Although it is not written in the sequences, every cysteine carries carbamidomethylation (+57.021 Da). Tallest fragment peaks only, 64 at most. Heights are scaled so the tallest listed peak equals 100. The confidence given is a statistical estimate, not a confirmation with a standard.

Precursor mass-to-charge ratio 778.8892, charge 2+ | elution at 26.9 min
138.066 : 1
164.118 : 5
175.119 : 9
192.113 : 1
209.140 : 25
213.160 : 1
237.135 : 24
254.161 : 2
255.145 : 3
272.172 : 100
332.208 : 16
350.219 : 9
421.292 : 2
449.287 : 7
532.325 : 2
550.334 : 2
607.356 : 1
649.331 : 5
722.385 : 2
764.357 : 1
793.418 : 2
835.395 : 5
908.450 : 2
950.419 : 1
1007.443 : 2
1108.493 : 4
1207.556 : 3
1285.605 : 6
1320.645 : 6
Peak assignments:
175.119 y1+ +R
272.172 y2+ +P
649.331 y5+ +YVD
764.357 y6+ +N(deam)
835.395 y7+ +A
950.419 y8+ +D
1007.443 y9+ +G
1108.493 y10+ +T
1207.556 y11+ +V
1320.645 y12+ +L
237.135 b2+ +HV
350.219 b3+ +L
449.287 b4+ +V
550.334 b5+ +T
607.356 b6+ +G
722.385 b7+ +D
793.418 b8+ +A
908.450 b9+ +N(deam)
1285.605 b12+ +YVD
254.161 y2-H2O+
255.145 y2-NH3+
332.208 b3-H2O+
532.325 b5-H2O+
209.140 a2+
421.292 a4+
213.160 int(VL)
Leading candidate: HVLVTGDAN(deam)YVDPR
Estimated confidence: 0.99
Mods: deamidation on N9; Chemical formula: C68H105N19O23; Precursor error: +0.5 ppm; Bonds covered: 10 of 13; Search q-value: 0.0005; Protein match: Filensin (BFSP1, Q12934); Location: 470-483; Taxon: Homo sapiens; Observed mass: 1555.764 Da; Order not fixed by the main ion series: H1-V2, Y10-D12

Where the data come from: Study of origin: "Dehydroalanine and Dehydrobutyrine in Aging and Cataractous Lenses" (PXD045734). The sample was sourced from Homo sapiens. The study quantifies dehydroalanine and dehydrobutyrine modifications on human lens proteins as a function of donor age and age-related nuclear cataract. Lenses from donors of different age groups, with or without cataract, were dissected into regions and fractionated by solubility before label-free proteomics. Conditions of this sample: material: lens fiber cells; extract: urea-insoluble fraction. Digestion: trypsin. The spectra come from Q Exactive, and fragmentation was by HCD.